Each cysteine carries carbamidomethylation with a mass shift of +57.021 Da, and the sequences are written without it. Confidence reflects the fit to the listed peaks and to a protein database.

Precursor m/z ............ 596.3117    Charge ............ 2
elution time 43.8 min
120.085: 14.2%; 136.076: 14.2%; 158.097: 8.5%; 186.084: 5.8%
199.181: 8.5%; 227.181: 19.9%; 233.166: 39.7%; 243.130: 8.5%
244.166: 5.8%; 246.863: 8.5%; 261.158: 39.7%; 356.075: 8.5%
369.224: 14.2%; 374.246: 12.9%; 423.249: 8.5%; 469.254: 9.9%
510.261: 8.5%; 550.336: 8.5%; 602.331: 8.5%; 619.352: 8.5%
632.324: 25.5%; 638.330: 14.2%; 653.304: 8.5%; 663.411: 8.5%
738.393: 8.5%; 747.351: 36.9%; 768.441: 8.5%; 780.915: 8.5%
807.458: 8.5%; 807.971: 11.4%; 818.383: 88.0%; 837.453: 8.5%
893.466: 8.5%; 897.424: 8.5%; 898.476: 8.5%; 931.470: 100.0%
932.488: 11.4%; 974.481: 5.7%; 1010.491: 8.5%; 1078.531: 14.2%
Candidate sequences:
1. LFIADYFFR | confident, 99%
Modified residues: none
Calculated mass: 1190.6124 Da
Explained intensity: 58%
Bond coverage: 6 of 8
Protein match: beta-galactosidase (CEY00_Acc11159, A0A2R6R1K9)
Measured neutral mass: 1190.609 Da
Marked peaks:
  136.076 Imm-Y
  233.166 a2
  261.158 b2
  374.246 b3
  469.254 y3
  632.324 y4
  747.351 y5
  818.383 y6
  931.470 y7
  1078.531 y8

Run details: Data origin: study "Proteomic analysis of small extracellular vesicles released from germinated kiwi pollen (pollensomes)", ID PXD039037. The origin of the sample is Actinidia chinensis. Experimental condition: material: extracellular vesicles from pollen; treatment: germinated pollen; medium: germination medium (10% sucrose, boric acid, calcium nitrate). Peptides were produced with trypsin as the protease. Instrument for these spectra: TripleTOF 6600.